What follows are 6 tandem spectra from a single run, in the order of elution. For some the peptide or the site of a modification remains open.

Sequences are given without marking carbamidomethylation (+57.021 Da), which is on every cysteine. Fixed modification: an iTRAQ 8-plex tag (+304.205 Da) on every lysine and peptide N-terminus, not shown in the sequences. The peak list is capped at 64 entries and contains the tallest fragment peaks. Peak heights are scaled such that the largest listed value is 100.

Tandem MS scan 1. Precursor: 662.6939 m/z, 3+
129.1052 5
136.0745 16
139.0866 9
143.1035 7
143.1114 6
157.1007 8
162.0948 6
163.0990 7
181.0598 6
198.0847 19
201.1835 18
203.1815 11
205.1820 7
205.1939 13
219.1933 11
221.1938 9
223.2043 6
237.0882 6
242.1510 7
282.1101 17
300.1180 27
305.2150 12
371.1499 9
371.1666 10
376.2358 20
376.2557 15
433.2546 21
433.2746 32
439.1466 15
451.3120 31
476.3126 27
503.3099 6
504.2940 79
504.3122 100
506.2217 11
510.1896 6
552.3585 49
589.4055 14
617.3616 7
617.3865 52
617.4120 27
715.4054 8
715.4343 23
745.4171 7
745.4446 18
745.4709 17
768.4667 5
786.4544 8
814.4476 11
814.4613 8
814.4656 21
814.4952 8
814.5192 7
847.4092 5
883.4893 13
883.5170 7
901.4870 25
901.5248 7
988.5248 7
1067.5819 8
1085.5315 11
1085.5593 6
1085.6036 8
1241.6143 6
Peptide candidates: unknown

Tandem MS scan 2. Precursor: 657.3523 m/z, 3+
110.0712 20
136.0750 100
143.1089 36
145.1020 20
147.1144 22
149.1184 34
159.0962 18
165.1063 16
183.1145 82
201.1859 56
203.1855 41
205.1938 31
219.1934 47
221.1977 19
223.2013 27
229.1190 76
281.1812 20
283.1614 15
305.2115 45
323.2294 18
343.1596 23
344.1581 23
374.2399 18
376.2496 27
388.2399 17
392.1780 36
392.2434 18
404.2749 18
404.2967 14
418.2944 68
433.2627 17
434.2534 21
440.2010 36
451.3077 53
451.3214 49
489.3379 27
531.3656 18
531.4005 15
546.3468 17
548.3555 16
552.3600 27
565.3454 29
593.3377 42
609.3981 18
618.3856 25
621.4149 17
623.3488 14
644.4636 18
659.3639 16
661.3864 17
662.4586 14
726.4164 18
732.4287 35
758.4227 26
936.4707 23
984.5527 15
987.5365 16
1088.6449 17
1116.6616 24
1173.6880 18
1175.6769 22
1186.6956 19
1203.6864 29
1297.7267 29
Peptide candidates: not identified

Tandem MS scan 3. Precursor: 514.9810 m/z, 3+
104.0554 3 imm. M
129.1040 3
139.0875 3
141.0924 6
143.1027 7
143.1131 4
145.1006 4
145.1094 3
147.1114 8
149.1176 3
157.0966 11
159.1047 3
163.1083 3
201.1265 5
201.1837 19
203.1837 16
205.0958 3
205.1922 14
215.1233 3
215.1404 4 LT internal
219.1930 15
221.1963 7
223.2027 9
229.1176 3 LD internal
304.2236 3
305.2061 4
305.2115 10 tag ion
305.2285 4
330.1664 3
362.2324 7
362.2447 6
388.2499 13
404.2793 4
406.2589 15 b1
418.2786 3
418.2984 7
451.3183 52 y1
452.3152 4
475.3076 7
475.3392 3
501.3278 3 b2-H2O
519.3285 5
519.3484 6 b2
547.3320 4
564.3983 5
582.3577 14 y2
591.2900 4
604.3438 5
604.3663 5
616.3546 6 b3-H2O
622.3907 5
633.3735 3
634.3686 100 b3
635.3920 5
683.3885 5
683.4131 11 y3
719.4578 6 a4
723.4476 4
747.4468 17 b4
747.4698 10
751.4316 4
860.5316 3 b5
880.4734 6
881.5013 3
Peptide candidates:
1. TLDLLTMK	good, 95%
Formula: C55[13C]14H123N15[15N]2O19S
Theoretical neutral mass: 1541.9312 Da
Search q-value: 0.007

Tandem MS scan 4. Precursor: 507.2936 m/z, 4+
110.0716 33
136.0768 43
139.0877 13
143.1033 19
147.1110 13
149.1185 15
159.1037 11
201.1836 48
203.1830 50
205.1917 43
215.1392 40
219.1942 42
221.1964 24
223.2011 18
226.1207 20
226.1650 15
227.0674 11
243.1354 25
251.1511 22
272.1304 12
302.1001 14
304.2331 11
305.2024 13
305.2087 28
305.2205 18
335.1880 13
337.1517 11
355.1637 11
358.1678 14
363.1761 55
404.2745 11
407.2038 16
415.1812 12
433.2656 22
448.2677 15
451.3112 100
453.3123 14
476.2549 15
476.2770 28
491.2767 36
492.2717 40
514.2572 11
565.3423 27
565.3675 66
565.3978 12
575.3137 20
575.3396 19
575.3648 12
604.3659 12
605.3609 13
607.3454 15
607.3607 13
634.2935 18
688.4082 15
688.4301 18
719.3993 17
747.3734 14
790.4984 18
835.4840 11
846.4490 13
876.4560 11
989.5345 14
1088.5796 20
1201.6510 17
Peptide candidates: no confident match

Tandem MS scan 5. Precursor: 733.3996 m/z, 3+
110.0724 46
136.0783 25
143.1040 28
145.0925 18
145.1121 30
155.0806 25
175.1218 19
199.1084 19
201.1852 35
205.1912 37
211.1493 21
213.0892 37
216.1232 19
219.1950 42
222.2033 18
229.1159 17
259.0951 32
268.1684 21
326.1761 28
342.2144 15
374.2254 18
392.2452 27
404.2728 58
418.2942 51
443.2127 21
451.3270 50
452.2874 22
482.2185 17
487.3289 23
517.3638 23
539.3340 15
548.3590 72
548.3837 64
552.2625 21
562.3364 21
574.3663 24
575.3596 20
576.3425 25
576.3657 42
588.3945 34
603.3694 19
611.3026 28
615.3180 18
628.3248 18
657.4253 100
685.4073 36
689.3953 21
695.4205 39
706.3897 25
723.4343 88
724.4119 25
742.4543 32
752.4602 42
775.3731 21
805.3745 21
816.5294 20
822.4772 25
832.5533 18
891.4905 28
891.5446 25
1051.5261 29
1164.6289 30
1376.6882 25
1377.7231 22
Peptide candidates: no peptide assigned

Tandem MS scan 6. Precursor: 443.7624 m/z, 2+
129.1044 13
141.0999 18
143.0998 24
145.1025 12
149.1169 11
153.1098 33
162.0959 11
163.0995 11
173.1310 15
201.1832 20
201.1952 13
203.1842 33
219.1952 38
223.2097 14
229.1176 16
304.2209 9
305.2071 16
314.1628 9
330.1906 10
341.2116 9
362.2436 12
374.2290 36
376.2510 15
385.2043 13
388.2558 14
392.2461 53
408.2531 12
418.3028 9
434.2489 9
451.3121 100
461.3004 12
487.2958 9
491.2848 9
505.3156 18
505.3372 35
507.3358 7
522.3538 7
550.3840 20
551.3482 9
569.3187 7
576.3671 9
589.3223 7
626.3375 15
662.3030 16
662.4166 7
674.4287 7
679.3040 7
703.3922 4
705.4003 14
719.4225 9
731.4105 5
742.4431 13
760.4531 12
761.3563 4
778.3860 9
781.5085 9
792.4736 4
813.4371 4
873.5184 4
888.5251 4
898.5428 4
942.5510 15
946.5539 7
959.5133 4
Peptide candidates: unassigned

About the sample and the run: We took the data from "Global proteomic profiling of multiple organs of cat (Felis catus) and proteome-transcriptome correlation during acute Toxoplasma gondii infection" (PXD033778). Sample source (organism): Felis catus. Sample details: time: 7 days post-infection. Digestion of the proteins employed trypsin. The instrument used was TripleTOF 5600.